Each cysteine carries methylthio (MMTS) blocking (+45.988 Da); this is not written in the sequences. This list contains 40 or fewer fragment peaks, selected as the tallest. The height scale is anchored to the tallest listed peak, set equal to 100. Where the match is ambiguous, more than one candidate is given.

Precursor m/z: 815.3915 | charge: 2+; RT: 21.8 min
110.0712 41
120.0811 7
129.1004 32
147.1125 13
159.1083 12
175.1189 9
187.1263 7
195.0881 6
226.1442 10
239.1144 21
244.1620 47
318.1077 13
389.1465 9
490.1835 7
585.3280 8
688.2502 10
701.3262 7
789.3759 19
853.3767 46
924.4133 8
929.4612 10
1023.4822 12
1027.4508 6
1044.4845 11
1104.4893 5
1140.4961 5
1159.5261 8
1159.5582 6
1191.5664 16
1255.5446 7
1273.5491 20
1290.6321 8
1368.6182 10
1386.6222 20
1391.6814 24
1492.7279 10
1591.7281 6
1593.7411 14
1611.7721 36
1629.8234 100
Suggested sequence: HTTVFDNTEGGNIPK [0.99]
PTMs: none | Explained intensity: 43% | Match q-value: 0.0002 | Measured neutral mass: 1628.768 Da
Fragment matches:
ion	m/z
imm H	110.07
imm F	120.08
y1	147.11
b2	239.11
y2	244.16
y6	585.33
b6	701.33
y9	929.46
b9-H2O	1027.45
y10	1044.48
y11	1191.57
b12-H2O	1255.54
b12	1273.55
y12	1290.63
b13-H2O	1368.62
b13	1386.62
y13	1391.68
y14	1492.73

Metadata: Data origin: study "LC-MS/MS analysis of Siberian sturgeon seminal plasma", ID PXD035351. Species sampled: Acipenser baerii. Digestion of the proteins employed trypsin. These spectra were measured on Orbitrap Exploris 480.